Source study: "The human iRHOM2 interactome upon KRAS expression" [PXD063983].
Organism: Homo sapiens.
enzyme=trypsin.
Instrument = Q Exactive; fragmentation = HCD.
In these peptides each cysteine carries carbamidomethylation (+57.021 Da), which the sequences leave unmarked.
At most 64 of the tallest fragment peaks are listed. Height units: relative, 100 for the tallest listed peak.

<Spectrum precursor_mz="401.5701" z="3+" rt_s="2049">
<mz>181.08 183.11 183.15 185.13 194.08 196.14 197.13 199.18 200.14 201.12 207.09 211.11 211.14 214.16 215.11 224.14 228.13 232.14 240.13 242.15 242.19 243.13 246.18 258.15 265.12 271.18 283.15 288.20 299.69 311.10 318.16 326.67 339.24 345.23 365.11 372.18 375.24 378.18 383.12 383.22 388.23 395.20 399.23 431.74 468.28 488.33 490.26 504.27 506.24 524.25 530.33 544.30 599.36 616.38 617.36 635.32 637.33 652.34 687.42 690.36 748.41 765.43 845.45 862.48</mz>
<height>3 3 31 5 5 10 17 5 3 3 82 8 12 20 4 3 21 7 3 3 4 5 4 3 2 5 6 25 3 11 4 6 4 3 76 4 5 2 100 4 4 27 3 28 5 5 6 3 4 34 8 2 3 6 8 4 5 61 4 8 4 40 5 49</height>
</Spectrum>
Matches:
  VQIPLKEYGR - 0.99
Elemental formula: C55H91N15O15 | Monoisotopic mass: 1201.6819 Da | Precursor mass error: +5.4 ppm | Intensity explained: 38% | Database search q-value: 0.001 | Protein match: Inactive rhomboid protein 2 (RHBDF2, Q6PJF5) | Location: 332-341 | Organism: Homo sapiens | Precursor neutral mass: 1201.688 Da | Termini: one end was not made by the enzyme
Assigned peaks:
y5	652.34
y7	862.48
y6	765.43
y4	524.25
y7++	431.74
y3	395.20
b2	228.13
b2-NH3	211.11
y2	232.14
y5++	326.67
internal PLKE	468.28
y7-NH3	845.45
y5-NH3	635.32
y2-NH3	215.11
y6++	383.22
internal PLK	339.24
y4-H2O	506.24
y5-NH3++	318.16
y6-NH3	748.41
a2	200.14
y3-NH3	378.18